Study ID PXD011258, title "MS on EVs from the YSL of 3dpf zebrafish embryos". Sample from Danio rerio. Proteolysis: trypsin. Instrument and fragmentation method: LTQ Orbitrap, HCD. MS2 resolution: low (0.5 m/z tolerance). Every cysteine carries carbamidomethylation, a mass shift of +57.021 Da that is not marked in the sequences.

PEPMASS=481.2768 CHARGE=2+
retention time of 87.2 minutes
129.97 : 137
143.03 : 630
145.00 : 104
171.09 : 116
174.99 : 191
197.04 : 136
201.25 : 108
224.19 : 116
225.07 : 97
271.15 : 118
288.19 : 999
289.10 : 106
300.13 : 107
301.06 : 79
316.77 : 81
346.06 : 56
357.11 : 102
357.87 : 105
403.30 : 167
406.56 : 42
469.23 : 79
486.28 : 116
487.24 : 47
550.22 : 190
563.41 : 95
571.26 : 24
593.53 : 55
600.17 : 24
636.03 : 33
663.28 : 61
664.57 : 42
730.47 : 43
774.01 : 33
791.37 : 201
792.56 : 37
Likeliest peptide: GIQLFDLR (0.50); GLQIFDLR (0.50)
Measured neutral mass: 960.539 Da
Explained peaks, taking the likeliest candidate: 143.03: a2, 171.09: b2, 174.99: y1, 271.15: a3 or y2-NH3, 288.19: y2, 403.30: y3, 550.22: y4, 663.28: y5, 791.37: y6, 792.56: y6 M+1